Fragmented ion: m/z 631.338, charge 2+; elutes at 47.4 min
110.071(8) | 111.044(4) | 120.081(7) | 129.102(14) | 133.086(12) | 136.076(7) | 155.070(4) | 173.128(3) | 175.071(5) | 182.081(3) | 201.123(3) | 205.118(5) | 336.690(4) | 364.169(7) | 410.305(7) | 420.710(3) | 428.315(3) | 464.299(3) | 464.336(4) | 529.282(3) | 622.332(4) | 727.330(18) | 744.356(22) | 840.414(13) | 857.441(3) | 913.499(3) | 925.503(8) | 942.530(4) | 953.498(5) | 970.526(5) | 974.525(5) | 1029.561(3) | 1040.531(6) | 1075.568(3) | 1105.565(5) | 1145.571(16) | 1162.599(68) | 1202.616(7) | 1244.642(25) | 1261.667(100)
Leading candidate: RMANRDLLSSV
ID confidence: 0.99
Calculated mass: 1260.6609 Da
Cleavages seen: 6 of 10
Protein: Annexin A7 (ANXA7, P20073)
Protein positions: 385-395
Organism: Homo sapiens
Observed mass: 1260.661 Da
Order not fixed by the main ion series: A3-D6, S10-V11
Interpreted peaks: 205.12 y(2) +SV; 974.53 y(9); 1105.57 y(10) +M; 744.36 b(6); 857.44 b(7) +L; 970.53 b(8) +L; 529.28 b(9)²⁺ +S; 727.33 b(6)-NH3; 364.17 b(6)-NH3²⁺; 840.41 b(7)-NH3; 420.71 b(7)-NH3²⁺; 953.50 b(8)-NH3; 1040.53 b(9)-NH3; 942.53 a(8); 622.33 p-H2O²⁺; 1261.67 p

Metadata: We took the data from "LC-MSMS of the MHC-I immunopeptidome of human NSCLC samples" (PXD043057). Organism of origin: Homo sapiens. The sample: material: lung tumor tissue; clinical group: non-small cell lung carcinoma; extract: MHC class I immunoprecipitation (W6/32), eluted peptides. Was there a digestion step? No, the peptides were measured without protease treatment. MS used: orbitrap.